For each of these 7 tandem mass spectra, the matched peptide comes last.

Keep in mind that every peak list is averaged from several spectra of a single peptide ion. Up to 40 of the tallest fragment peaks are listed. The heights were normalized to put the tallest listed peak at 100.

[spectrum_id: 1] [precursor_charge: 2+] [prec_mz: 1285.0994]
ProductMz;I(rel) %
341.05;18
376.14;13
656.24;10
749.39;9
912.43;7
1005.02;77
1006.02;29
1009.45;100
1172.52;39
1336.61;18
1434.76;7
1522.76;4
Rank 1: FNIVSPGADM[Oxidation]SVYYPYTETDKR
Confidence: probable, 90%
Fragment ions:
ion	m/z
y6	749.39
y7	912.43
y17²⁺	1005.02
y8	1009.45
y9	1172.52
y11	1434.76

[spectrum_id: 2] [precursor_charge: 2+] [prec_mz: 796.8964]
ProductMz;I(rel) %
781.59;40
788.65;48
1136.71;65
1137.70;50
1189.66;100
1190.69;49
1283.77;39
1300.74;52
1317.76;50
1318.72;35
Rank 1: KFQASGFQNQFYK
Confidence: probable, 90%
Fragment ions:
ion	m/z
b10	1136.71
b10 13C	1137.70
y10	1189.66
y10 13C	1190.69
b11	1283.77
y11	1317.76
y11 13C	1318.72

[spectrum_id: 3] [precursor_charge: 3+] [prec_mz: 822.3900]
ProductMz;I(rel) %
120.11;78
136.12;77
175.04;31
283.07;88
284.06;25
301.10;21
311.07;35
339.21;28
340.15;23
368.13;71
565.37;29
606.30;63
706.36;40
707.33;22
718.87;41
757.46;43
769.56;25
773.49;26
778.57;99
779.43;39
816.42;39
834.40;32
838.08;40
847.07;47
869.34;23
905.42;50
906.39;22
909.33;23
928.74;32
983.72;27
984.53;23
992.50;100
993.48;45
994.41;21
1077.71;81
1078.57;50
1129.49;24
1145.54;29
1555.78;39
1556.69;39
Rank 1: FYGLQ[Deamidated]YHPEVTHSAQGMETLR
Confidence: confident, 99%
Fragment ions:
ion	m/z
imm(F)	120.11
imm(Y)	136.12
y1	175.04
a2	283.07
b2	311.07
b3	368.13
y10²⁺	565.37
b16³⁺	606.30
y6	706.36
y6 13C	707.33
y14-H2O²⁺	769.56
y20³⁺ or b6	773.49
y14²⁺	778.57
y7	834.40
y15²⁺	847.07
y8	905.42
y8 13C	906.39
b16²⁺	909.33
y16²⁺	928.74
y9	992.50
y9 13C	993.48
y19²⁺	1077.71
y10	1129.49
y14	1555.78
y14 13C	1556.69

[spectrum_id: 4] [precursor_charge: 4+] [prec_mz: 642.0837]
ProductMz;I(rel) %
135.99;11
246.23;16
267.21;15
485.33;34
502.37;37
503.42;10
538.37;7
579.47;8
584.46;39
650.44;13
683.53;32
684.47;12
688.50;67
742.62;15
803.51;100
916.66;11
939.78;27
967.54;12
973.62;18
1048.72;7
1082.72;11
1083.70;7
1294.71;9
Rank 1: GKVALDVAEAQHLMEGLDWQGAVK
Confidence: probable, 90%
Fragment ions:
ion	m/z
y2	246.23
b3-H2O	267.21
y5-NH3	485.33
y5	502.37
y5 13C	503.42
y14³⁺	538.37
b6	584.46
b7	683.53
b7 13C	684.47
y6	688.50
y13²⁺	742.62
y7	803.51
y8	916.66
b18²⁺	939.78
y9	973.62
b11	1082.72
b11 13C	1083.70

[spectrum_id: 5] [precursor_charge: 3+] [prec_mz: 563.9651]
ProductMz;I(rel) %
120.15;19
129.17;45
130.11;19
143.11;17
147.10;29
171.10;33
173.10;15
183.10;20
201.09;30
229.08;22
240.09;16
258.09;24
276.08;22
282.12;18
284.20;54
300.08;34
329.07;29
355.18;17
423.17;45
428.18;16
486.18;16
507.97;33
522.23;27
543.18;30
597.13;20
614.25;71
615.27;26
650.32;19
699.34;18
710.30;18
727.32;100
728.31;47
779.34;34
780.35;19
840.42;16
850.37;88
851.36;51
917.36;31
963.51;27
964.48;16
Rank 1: KADGNGALIAEQVFEK
Confidence: confident, 99%
Fragment ions:
ion	m/z
imm(F)	120.15
y1	147.10
b2-NH3	183.10
y2-H2O	258.09
y2	276.08
b8-H2O²⁺ or b4-NH3	355.18
y3	423.17
b5	486.18
y4	522.23
b6	543.18
b7-NH3	597.13
b7	614.25
b7 13C	615.27
y5	650.32
b8-NH3	710.30
b8	727.32
b8 13C	728.31
y6	779.34
y6 13C	780.35
b9	840.42
y7	850.37
y7 13C	851.36
y8	963.51
y8 13C	964.48

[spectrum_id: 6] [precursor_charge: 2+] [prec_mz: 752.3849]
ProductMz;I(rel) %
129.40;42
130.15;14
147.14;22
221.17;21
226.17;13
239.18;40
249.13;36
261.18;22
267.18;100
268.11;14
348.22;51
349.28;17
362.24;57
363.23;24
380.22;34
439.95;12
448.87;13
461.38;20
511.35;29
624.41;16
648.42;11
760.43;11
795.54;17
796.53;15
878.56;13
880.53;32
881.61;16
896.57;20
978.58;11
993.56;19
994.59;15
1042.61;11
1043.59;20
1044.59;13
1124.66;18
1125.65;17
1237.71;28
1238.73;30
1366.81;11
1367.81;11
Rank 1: HELMLGNTFISNK
Confidence: confident, 99%
Fragment ions:
ion	m/z
y1-NH3	130.15
y1	147.14
a2	239.18
b2-H2O	249.13
y2	261.18
b2	267.18
y3	348.22
b3-H2O	362.24
b3	380.22
b8²⁺	448.87
y4	461.38
b4	511.35
b5	624.41
b7	795.54
b8-H2O	878.56
y8	880.53
y8 13C	881.61
b8	896.57
y9	993.56
y9 13C	994.59
b9	1043.59
b9 13C	1044.59
y10	1124.66
y11	1237.71
y12	1366.81
y12 13C	1367.81

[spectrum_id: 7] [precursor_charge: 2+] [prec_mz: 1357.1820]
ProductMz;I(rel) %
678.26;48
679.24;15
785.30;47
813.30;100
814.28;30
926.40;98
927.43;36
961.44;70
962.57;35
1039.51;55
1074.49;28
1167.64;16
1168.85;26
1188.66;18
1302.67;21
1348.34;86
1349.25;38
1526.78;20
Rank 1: FNDADHLILKEDDIIGILDSDDVK
Confidence: probable, 90%
Fragment ions:
ion	m/z
y6	678.26
y6 13C	679.24
a7	785.30
b7	813.30
b7 13C	814.28
b8	926.40
b8 13C	927.43
y9	961.44
y9 13C	962.57
b9	1039.51
y10	1074.49
b10	1167.64
y21²⁺ or b21-NH3²⁺	1168.85
y12	1302.67
precursor-H2O²⁺	1348.34
b13	1526.78

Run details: Organism(s): Zea mays. Method used for fragmentation: HCD. Fragment tolerance: 0.5 m/z.